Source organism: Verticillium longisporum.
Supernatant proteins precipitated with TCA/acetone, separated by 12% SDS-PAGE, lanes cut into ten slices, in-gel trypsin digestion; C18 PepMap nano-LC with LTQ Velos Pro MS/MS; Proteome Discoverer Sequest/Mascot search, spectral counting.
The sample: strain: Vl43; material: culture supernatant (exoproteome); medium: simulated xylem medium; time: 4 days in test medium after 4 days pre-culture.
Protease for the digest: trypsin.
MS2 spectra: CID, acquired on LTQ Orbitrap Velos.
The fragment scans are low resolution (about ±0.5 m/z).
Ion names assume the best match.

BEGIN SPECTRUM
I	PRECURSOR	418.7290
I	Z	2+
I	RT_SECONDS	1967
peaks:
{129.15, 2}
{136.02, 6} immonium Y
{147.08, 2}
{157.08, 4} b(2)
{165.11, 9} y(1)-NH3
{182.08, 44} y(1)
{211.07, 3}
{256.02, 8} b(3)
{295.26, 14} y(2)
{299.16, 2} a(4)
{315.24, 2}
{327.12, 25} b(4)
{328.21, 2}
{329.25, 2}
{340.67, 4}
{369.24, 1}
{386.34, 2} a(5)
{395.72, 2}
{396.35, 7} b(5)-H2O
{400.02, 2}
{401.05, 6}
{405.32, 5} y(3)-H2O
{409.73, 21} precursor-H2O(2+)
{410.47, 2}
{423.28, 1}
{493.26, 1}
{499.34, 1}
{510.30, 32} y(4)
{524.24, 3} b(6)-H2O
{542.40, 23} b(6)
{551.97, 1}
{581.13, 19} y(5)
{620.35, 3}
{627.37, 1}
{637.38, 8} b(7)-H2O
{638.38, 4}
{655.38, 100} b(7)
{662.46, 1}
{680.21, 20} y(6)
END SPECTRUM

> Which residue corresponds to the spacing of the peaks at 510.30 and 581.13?
The gap is 70.83, which matches alanine (A), residue mass 71.04.

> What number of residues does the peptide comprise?
Length: 8 residues.

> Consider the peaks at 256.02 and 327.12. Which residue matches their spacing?
The two peaks differ by 71.10; this matches alanine (A), residue mass 71.04.

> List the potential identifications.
{"GVVASQLY": 0.99}